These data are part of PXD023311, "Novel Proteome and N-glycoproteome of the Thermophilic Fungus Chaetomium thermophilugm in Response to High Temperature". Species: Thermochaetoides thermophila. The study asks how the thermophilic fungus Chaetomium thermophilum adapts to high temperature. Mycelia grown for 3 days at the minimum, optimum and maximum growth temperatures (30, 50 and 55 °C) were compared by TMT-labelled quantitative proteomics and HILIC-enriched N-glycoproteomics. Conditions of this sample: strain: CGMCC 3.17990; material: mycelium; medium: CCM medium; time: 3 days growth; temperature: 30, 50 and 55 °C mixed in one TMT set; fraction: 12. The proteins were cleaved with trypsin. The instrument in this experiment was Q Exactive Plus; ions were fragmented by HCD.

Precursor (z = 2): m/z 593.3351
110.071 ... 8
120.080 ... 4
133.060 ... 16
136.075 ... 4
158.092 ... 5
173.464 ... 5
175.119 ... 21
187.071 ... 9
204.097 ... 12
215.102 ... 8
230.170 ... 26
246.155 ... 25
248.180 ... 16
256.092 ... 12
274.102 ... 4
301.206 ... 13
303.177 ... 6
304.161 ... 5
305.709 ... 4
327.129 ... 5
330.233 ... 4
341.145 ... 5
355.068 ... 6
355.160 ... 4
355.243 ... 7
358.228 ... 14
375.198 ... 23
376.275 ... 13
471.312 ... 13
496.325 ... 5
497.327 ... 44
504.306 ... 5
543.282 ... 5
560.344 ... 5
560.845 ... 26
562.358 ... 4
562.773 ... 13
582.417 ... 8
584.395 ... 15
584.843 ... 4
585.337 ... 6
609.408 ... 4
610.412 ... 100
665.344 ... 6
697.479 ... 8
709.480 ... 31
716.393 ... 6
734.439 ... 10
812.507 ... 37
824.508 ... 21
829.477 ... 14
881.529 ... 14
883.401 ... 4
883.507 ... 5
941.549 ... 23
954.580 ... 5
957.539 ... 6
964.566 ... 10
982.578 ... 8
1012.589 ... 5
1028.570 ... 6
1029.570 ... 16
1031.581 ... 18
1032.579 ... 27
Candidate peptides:
* (tmt)-APVIVN(deam)GTAN: 0.99
Elemental formula: C49[13C]4H89N12[15N]O17
Monoisotopic mass: 1184.6604 Da
Cleavages seen: 8 of 9
Protein: CTP synthase (CTHT_0000390, G0RXU2)
Residues: 571-580
Measured neutral mass: 1184.656 Da
Stretches of unproven order: P2-V3
What each peak is:
110.071 ... 8 unknown
120.080 ... 4 unknown
133.060 ... 16 y1
136.075 ... 4 unknown
158.092 ... 5 unknown
173.464 ... 5 unknown
175.119 ... 21 unknown
187.071 ... 9 y2-NH3
204.097 ... 12 y2
215.102 ... 8 unknown
230.170 ... 26 tag ion
246.155 ... 25 unknown
248.180 ... 16 unknown
256.092 ... 12 int N(deam)GT-H2O
274.102 ... 4 int N(deam)GT
301.206 ... 13 b1
303.177 ... 6 unknown
304.161 ... 5 unknown
305.709 ... 4 unknown
327.129 ... 5 unknown
330.233 ... 4 unknown
341.145 ... 5 unknown
355.068 ... 6 unknown
355.160 ... 4 unknown
355.243 ... 7 unknown
358.228 ... 14 unknown
375.198 ... 23 unknown
376.275 ... 13 unknown
471.312 ... 13 unknown
496.325 ... 5 unknown
497.327 ... 44 b3
504.306 ... 5 unknown
543.282 ... 5 unknown
560.344 ... 5 unknown
560.845 ... 26 unknown
562.358 ... 4 unknown
562.773 ... 13 unknown
582.417 ... 8 a4
584.395 ... 15 unknown
584.843 ... 4 unknown
585.337 ... 6 unknown
609.408 ... 4 unknown
610.412 ... 100 b4
665.344 ... 6 unknown
697.479 ... 8 unknown
709.480 ... 31 b5
716.393 ... 6 unknown
734.439 ... 10 unknown
812.507 ... 37 unknown
824.508 ... 21 b6
829.477 ... 14 unknown
881.529 ... 14 b7
883.401 ... 4 unknown
883.507 ... 5 unknown
941.549 ... 23 unknown
954.580 ... 5 a8
957.539 ... 6 unknown
964.566 ... 10 b8-H2O
982.578 ... 8 b8
1012.589 ... 5 unknown
1028.570 ... 6 unknown
1029.570 ... 16 unknown
1031.581 ... 18 unknown
1032.579 ... 27 unknown